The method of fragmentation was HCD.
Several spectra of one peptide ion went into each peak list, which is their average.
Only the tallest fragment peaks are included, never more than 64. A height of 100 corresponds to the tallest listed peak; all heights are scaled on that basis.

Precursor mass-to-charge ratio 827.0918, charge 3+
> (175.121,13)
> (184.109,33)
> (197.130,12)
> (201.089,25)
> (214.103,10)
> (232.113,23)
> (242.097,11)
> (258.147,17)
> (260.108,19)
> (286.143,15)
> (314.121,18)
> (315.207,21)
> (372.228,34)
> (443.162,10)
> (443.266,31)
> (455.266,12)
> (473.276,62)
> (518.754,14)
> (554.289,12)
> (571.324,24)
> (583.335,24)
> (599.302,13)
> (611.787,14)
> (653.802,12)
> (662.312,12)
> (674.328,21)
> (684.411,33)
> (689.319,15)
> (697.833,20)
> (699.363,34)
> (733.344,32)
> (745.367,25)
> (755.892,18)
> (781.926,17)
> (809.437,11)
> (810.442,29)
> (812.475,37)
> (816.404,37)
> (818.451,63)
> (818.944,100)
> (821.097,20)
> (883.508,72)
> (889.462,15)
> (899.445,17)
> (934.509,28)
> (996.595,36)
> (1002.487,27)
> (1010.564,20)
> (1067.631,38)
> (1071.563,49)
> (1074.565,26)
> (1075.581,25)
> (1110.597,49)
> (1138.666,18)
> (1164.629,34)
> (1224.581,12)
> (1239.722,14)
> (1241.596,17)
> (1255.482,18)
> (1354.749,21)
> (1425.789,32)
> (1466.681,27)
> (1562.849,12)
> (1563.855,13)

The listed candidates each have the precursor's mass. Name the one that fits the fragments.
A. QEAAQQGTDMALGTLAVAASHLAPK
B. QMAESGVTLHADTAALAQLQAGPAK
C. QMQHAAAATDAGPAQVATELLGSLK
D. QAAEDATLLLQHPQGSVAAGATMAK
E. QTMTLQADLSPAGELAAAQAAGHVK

B. Matching b and y ions: 1 for A, 18 for B, 2 for C, 0 for D and 2 for E.

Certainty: almost certain
Labelled peaks: 883.508 (y9), 1110.597 (y23²⁺), 1067.631 (y11), 812.475 (y8), 996.595 (y10), 372.228 (y4), 684.411 (y7), 733.344 (b15-H2O²⁺), 1425.789 (y15), 443.266 (y5), 1466.681 (b15-NH3), 201.089 (int(AE)), 571.324 (y6), 232.113 (a2), 315.207 (y3), 1354.749 (y14), 821.097 (p-H2O³⁺), 697.833 (b14-H2O²⁺), 1010.564 (y21²⁺), 260.108 (b2), 314.121 (b3-NH3), 1138.666 (y12), 258.147 (int(GVT)), 899.445 (b9-H2O), 781.926 (y16²⁺), 611.787 (b12-H2O²⁺), 518.754 (b10-H2O²⁺), 1239.722 (y13), 1563.855 (y16 isotope), 662.312 (b13-H2O²⁺), 1562.849 (y16), 242.097 (b2-H2O), 443.162 (b4-NH3)